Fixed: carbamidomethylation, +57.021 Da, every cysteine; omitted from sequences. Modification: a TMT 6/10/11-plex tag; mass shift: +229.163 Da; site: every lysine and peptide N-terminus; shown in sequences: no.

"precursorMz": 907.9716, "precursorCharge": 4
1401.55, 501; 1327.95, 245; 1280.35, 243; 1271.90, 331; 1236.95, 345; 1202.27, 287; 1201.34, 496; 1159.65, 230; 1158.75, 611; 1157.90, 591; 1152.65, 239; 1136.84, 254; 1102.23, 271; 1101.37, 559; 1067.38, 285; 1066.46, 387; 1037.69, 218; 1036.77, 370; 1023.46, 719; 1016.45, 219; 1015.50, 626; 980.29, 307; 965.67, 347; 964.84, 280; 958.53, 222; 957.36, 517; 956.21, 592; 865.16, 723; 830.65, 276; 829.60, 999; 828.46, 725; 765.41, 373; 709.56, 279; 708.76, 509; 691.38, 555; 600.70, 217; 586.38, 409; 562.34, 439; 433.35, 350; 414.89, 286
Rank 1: QIDQEKSELQASLE[+14.0157]EAEASLEHEEGK
Confidence: 0.65
Alternative assignments: QIDQEKSELQASLEE[+14.0157]AEASLEHEEGK [0.20]; another sequence or form [0.15]
Source protein: Myosin-4 (Myh4, Q5SX39)
Taxon: Mus musculus
Measured neutral mass: 3627.857 Da
Annotation for the first candidate: 414.89 is y(5)++ | 433.35 is y(2) | 562.34 is y(3) | 586.38 is b(3) | 691.38 is y(4) | 765.41 is b(9)++ | 828.46 is y(5) | 829.60 is b(10)++ | 865.16 is b(11)++ | 956.21 is b(13)-H2O++ | 964.84 is b(13)++ | 980.29 is b(22)+++ | 1015.50 is y(23)+++ | 1023.46 is b(23)+++ | 1036.77 is b(14)++ | 1066.46 is b(24)+++ | 1101.37 is b(15)++ | 1136.84 is b(16)++ | 1201.34 is b(17)++ | 1236.95 is b(18)++ | 1280.35 is b(19)++ | 1327.95 is b(20)-H2O++ | 1401.55 is b(21)++

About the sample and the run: Derived from Mus musculus. Experimental condition: strain: C57BL/6 background; material: tibialis anterior muscle; health: mixed: healthy and Duchenne muscular dystrophy models; time: 16 weeks of age; multiplexed genotypes: wild type, mdx, mdx52 (3 mice each). Digestion protease: trypsin. Fragment spectra were generated by CID and measured on Q Exactive. Low-resolution MS/MS; allow 0.5 m/z on fragment masses.